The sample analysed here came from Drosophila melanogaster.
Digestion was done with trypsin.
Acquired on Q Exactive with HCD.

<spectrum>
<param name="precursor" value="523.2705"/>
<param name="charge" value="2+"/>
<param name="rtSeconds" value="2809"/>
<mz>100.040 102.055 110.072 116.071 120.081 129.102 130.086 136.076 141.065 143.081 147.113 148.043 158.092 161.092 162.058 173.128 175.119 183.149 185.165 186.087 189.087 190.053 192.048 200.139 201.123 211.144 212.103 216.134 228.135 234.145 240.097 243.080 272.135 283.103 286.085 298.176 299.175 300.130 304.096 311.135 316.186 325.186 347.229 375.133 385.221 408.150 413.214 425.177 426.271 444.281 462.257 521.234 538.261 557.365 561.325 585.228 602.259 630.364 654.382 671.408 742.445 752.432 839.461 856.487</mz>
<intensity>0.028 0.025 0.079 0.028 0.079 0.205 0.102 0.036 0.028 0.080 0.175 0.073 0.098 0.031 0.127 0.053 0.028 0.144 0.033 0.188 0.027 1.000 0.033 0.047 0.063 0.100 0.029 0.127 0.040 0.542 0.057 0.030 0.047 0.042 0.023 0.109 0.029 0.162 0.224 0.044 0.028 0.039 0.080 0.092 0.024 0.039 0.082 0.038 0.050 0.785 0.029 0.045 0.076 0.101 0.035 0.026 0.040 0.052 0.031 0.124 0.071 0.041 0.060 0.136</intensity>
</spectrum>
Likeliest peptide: (ac)-M(ox)NANLPISK [confident]
Mods: acetylation on the N-terminus and oxidation on M1
Chemical formula: C44H76N12O15S
Monoisotopic mass: 1044.5274 Da
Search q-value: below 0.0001
Neutral mass: 1044.526 Da
Order not fixed by the main ion series: none
Annotation:
y1: 147.113
y2: 234.145
y3: 347.229
y4: 444.281
y5: 557.365
y6: 671.408
y7: 742.445
y8: 856.487
b1: 190.053
b2: 304.096
b3: 375.133
b5: 602.259
y1-18: 129.102
y1-17: 130.086
y2-18: 216.134
y4-18: 426.271
y6-17: 654.382
y8-17: 839.461
b2-64: 240.097
b2-18: 286.085
b3-64: 311.135
b4-64: 425.177
b5-64: 538.261
b5-17: 585.228
a1: 162.058
int(NA-28): 158.092
int(IS-28): 173.128
int(LP-28): 183.149
int(NA): 186.087
int(NL-28): 200.139
int(IS): 201.123
int(LP): 211.144
int(NL): 228.135
int(PIS): 298.176
int(NAN): 300.130
int(NLP): 325.186
int(NANL): 413.214